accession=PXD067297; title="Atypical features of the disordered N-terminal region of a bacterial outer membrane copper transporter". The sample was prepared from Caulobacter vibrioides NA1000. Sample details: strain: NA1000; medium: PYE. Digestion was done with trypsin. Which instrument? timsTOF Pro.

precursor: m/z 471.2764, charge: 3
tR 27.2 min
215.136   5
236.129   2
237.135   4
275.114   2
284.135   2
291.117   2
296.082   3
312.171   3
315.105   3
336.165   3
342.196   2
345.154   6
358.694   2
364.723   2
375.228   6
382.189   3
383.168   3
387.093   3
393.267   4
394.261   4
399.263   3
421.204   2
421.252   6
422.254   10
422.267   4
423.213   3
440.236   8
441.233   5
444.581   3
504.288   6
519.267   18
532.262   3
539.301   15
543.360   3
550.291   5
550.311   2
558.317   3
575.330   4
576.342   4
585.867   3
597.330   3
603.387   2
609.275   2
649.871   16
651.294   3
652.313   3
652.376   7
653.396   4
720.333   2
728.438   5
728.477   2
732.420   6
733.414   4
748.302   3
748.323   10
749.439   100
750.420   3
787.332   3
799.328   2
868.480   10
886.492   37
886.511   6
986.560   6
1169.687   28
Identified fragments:
y7	749.439
y8	886.492
y11	1169.687
y12(2+)	649.871
y5	539.301
y4	440.236
y6	652.376
y7(2+)	375.228
int(AIVH)	421.252
y7-NH3	732.420
a2	215.136
int(PLVGAH)	575.330
int(VH)	237.135
y4-NH3	423.213
Top candidate: LEAIVHPLVGAHR
Chance of being right: 99%
PTMs: none
Chemical formula: C64H106N20O16
Theoretical neutral mass: 1410.8096 Da
Explained intensity: 55%
Backbone bonds with an ion: 7 of 12
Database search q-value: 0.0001
Protein match: Dephospho-CoA kinase (coaE, P58100)
Taxon: Caulobacter vibrioides
Precursor neutral mass: 1410.807 Da
Residues the ladder does not order: A3-V5, G10-R13